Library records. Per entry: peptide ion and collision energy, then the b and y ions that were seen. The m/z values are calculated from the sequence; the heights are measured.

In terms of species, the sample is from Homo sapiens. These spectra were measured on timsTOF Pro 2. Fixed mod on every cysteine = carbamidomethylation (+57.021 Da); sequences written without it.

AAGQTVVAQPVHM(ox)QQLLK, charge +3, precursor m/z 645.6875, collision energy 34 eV
328.162		44 [b4]
429.209		37 [b5]
555.310		48 [y9++]
619.340		55 [y10++]
654.858		46 [y11++]
698.383		26 [b8]
704.392		100 [y12++]
753.927		45 [y13++]
776.433		24 [y6]
804.451		74 [y14++]
896.991		38 [y16++]
913.492		34 [y7]
1109.614		20 [y9]
1308.709		26 [y11]

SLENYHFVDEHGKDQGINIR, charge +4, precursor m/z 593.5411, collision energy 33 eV
330.166		49 [b3]
402.246		93 [y3]
444.209		27 [b4]
515.330		27 [y4]
553.251		14 [b9++]
569.310		78 [y10++]
572.352		98 [y5]
607.272		23 [b5]
633.831		45 [y11++]
686.302		33 [b11++]
691.345		58 [y12++]
700.410		60 [y6]
740.879		37 [y13++]
744.331		44 [b6]
814.413		100 [y14++]
815.437		52 [y7]
882.942		77 [y15++]
943.532		57 [y8]
964.474		57 [y16++]
990.468		25 [b8]
1000.553		27 [y9]
1021.496		41 [y17++]
1105.495		30 [b9]
1137.612		47 [y10]
1381.682		28 [y12]

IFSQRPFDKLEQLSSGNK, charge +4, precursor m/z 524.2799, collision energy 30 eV
492.241		72 [y5]
560.301		100 [b9++]
605.325		60 [y6]
733.384		92 [y7]
862.427		37 [y8]
975.511		35 [y9]

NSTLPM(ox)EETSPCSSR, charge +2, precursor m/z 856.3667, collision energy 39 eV
303.130		89 [b3]
416.214		61 [b4]
509.214		84 [y4]
513.267		100 [b5]
606.266		56 [y5]
660.302		57 [b6]
693.298		31 [y6]
794.346		33 [y7]
923.389		43 [y8]
1052.431		69 [y9]
1199.467		19 [y10]
1296.520		42 [y11]
1363.550		70 [b12]

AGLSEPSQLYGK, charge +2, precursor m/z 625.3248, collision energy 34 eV
242.150		43 [b3]
458.225		100 [b5]
480.282		20 [y4]
555.277		32 [b6]
608.340		30 [y5]
695.372		32 [y6]
770.368		21 [b8]
792.425		73 [y7]
883.452		18 [b9]
921.468		22 [y8]
1008.500		28 [y9]
1046.515		20 [b10]

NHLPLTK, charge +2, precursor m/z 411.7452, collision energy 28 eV
248.160		62 [y2]
361.245		54 [y3]
365.193		30 [b3]
458.297		100 [y4]
575.330		48 [b5]
676.378		27 [b6]

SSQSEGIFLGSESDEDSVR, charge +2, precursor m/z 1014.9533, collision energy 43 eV
361.219		85 [y3]
390.162		85 [b4]
519.205		89 [b5]
576.226		68 [b6]
689.310		67 [b7]
720.316		35 [y6]
807.348		69 [y7]
836.378		48 [b8]
949.463		19 [b9]
1006.484		100 [b10]
1023.423		58 [y9]
1080.444		64 [y10]
1193.528		59 [y11]
1222.559		56 [b12]
1340.596		39 [y12]
1510.702		24 [y14]

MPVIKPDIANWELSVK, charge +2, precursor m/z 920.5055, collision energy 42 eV
328.169		100 [b3]
333.213		26 [y3]
441.253		36 [b4]
446.297		23 [y4]
569.348		52 [b5]
575.340		25 [y5]
666.401		24 [b6]
761.419		23 [y6]
781.428		21 [b7]
894.512		30 [b8]
946.499		23 [y8]
965.549		17 [b9]
1059.583		14 [y9]
1079.592		27 [b10]
1174.610		11 [y10]
1265.671		6 [b11]
1271.663		20 [y11]
1399.758		19 [y12]

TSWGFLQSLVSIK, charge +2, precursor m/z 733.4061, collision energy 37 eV
347.229		70 [y3]
375.166		76 [b3]
432.188		69 [b4]
446.297		47 [y4]
559.381		86 [y5]
579.256		81 [b5]
646.413		82 [y6]
774.472		63 [y7]
887.556		61 [y8]
1034.625		66 [y9]
1091.646		58 [y10]
1277.725		100 [y11]

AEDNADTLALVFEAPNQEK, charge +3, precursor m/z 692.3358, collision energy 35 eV
316.114		24 [b3]
404.214		20 [y3]
518.257		11 [y4]
531.267		23 [y9++]
615.310		41 [y5]
616.221		17 [b6]
686.347		24 [y6]
717.269		25 [b7]
815.389		100 [y7]
830.353		18 [b8]
901.390		34 [b9]
962.458		23 [y8]
1014.474		9 [b10]
1061.526		20 [y9]
1174.610		17 [y10]
1245.647		9 [y11]